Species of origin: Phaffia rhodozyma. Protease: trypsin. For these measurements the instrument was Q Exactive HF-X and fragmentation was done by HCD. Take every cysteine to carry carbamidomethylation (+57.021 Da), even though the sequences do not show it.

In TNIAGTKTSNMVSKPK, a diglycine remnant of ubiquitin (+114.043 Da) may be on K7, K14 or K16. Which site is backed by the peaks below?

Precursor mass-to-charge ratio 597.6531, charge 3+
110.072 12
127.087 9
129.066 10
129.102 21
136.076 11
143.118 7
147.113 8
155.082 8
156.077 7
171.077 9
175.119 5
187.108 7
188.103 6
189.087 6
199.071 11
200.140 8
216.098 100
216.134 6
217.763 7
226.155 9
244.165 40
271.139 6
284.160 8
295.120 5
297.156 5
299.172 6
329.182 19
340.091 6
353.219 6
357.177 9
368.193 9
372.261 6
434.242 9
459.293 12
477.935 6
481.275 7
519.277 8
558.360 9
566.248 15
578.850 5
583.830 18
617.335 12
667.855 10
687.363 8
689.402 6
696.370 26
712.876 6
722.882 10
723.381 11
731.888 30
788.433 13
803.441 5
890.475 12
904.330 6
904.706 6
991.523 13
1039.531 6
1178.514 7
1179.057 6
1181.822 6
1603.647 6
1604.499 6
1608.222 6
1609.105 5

Answer: K7 (TNIAGTK(+114.04)TSNMVSKPK). y(4) at 459.293, y(8) at 890.475 and y(9) at 991.523 can be matched with the modification on K7, but not with it on K14. y(2) at 244.165, y(8) at 890.475 and y(9) at 991.523: consistent with K7, not with K16.

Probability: 99%
Fragment matches: {"129.066": "AG internal", "129.102": "y(1)-H2O", "147.113": "y(1)", "171.077": "TS-H2O internal", "187.108": "VS internal", "188.103": "a(2)", "189.087": "TS internal", "199.071": "b(2)-NH3", "216.098": "b(2)", "216.134": "SK internal", "226.155": "y(2)-H2O", "244.165": "y(2)", "299.172": "NIA internal", "329.182": "b(3)", "372.261": "y(3)", "459.293": "y(4)", "558.360": "y(5)", "617.335": "y(10)²⁺", "667.855": "y(11)²⁺", "687.363": "y(12)-H2O²⁺", "689.402": "y(6)", "696.370": "y(12)²⁺", "722.882": "y(13)-H2O²⁺", "723.381": "y(13)-NH3²⁺", "731.888": "y(13)²⁺", "788.433": "y(14)²⁺", "803.441": "y(7)", "890.475": "y(8)", "991.523": "y(9)"}